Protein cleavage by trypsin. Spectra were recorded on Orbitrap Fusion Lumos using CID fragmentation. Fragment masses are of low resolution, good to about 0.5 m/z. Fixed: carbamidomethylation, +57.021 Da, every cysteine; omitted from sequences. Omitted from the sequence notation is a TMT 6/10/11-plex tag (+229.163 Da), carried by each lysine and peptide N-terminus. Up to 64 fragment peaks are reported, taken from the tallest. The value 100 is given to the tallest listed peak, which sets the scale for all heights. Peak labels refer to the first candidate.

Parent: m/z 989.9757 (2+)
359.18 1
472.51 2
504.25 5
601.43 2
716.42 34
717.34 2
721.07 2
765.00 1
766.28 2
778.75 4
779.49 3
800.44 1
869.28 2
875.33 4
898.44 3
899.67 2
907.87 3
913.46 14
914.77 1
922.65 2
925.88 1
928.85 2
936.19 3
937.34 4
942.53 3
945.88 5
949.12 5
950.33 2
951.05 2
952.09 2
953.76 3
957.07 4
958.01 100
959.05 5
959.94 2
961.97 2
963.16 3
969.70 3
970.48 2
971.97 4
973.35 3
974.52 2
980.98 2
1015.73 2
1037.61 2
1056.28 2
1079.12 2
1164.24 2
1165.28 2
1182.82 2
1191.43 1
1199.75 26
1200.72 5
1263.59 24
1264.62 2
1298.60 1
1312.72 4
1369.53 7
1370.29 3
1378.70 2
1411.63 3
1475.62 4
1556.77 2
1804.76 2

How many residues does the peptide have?
15 amino acid residues.

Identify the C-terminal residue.
Arginine, written R.

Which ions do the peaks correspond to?
504.25 -> y4, 1037.61 -> y9, 1263.59 -> y11 +PE, 472.51 -> b2 +EL, 716.42 -> b4 +ED, 942.53 -> b6 +PE, 1475.62 -> b11, 1804.76 -> b14 +TLD, 980.98 -> parent-H2O++, 717.34 -> b4 isotope, 1264.62 -> y11 isotope

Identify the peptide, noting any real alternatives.
ELEDPESAM(+15.99)LDTLDR (99%)

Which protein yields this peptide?
Spermatogenesis-associated serine-rich protein 2 (SPATS2, Q86XZ4), residues 160 to 174.

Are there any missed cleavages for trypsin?
No missed cleavages.